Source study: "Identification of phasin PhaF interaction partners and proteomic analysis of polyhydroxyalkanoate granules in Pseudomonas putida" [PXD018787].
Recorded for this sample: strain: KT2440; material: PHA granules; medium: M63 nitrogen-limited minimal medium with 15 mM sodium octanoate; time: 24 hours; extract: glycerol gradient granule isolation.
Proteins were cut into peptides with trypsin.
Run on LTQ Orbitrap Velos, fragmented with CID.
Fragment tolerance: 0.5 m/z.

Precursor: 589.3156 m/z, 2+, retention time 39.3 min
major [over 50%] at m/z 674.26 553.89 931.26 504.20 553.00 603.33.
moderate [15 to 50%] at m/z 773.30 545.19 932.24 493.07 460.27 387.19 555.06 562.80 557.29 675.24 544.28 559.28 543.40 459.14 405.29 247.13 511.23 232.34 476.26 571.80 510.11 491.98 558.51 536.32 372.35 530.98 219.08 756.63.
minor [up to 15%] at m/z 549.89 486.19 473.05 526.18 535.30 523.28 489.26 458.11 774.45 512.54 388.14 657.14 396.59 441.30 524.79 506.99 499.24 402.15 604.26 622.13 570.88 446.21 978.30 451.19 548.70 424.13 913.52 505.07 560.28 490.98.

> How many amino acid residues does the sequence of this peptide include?
Its length is 12 residues.

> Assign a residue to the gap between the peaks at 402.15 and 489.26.
Gap: 87.11 | Match: serine (S) | Residue mass: 87.03

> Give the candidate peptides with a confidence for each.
{"FVSAVANSGIGR": "99%"}

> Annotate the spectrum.
219.08 (a2), 247.13 (b2), 387.19 (b4-18 or y8(2+)), 402.15 (y4), 405.29 (b4), 476.26 (a5), 486.19 (b5-18), 489.26 (y5), 504.20 (b5), 505.07 (b5 M+1), 557.29 (b6-18), 603.33 (y6), 604.26 (y6 M+1), 674.26 (y7), 675.24 (y7 M+1), 773.30 (y8), 774.45 (y8 M+1), 931.26 (y10), 932.24 (y10 M+1)

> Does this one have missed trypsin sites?
The peptide contains none.

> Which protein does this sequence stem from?
NADH-quinone oxidoreductase subunit L (nuoL, Q88FG7), residues 521 to 532.

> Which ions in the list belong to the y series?
y4, y5, y6, y7, y8 and y10.